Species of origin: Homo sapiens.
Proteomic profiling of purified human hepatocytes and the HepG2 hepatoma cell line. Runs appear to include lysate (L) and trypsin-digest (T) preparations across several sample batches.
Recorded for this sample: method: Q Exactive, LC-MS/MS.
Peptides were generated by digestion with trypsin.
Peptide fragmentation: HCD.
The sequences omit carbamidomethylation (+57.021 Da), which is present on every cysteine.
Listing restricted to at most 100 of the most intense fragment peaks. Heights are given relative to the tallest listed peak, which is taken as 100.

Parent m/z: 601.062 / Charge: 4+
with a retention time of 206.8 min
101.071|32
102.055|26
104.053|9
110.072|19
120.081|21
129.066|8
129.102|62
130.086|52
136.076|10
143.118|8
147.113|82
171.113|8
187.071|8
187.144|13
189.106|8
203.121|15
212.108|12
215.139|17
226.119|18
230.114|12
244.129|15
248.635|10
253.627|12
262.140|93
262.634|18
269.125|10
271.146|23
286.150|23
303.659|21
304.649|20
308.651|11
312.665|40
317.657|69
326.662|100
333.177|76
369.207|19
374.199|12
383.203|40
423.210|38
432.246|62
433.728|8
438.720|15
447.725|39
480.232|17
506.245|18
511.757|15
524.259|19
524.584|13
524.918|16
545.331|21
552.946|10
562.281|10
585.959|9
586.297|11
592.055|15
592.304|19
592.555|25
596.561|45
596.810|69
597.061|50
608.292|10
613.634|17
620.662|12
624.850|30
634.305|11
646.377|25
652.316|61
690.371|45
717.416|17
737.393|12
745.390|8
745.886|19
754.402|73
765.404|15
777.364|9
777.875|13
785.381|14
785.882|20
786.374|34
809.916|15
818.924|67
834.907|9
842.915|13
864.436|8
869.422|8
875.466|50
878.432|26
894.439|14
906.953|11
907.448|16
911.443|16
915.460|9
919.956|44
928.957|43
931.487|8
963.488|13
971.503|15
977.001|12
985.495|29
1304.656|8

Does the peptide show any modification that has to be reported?
No, none.

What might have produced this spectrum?
ERHTQLEQMFRDIATIVADK, 99%

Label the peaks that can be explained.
{"326.662": "b5++", "262.140": "y2", "147.113": "y1", "333.177": "y3", "754.402": "y13++", "596.810": "precursor-NH3++++", "317.657": "b5-H2O++", "818.924": "y14++", "432.246": "y4", "129.102": "y1-H2O", "652.316": "b5", "130.086": "y1-NH3", "875.466": "y15++", "597.061": "precursor-NH3++++ iso1", "596.561": "precursor-H2O++++", "690.371": "y12++", "919.956": "b15-H2O++", "928.957": "b15++", "383.203": "b6++", "447.725": "b7++", "423.210": "b3", "786.374": "b12++", "101.071": "immonium Q", "624.850": "y11++", "985.495": "b16++", "878.432": "b14++", "102.055": "a1", "646.377": "y6", "286.150": "b2", "120.081": "immonium F", "545.331": "y5", "745.886": "y13-NH3++", "524.259": "b4", "110.072": "immonium H", "506.245": "b4-H2O", "262.634": "b4++", "717.416": "y7", "215.139": "internal TI", "524.918": "b12+++ iso1", "438.720": "b7-H2O++", "244.129": "y2-H2O", "511.757": "b8++", "765.404": "b6", "809.916": "y14-H2O++", "894.439": "b7", "524.584": "b12+++", "842.915": "b13++", "187.144": "internal TI-CO", "253.627": "b4-H2O++", "230.114": "internal TQ", "212.108": "b3++", "374.199": "b6-H2O++", "586.297": "b14+++ iso1", "634.305": "b5-H2O", "562.281": "b13+++", "269.125": "b2-NH3", "104.053": "immonium M", "777.364": "b12-H2O++", "585.959": "b14+++", "187.071": "internal AD", "745.390": "y13-H2O++", "143.118": "internal VA-CO", "869.422": "b14-H2O++", "171.113": "internal VA"}

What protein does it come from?
Ribosome maturation protein SBDS (SBDS, Q9Y3A5), residues 99 to 118.

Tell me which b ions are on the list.
b2, b3, b4, b5, b6, b7, b8, b12, b13, b14, b15 and b16.

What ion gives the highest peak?
The peak at m/z 326.662 is b5++: the first 5 residues (ERHTQ), charge 2+.

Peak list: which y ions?
y1, y2, y3, y4, y5, y6, y7, y11, y12, y13, y14 and y15.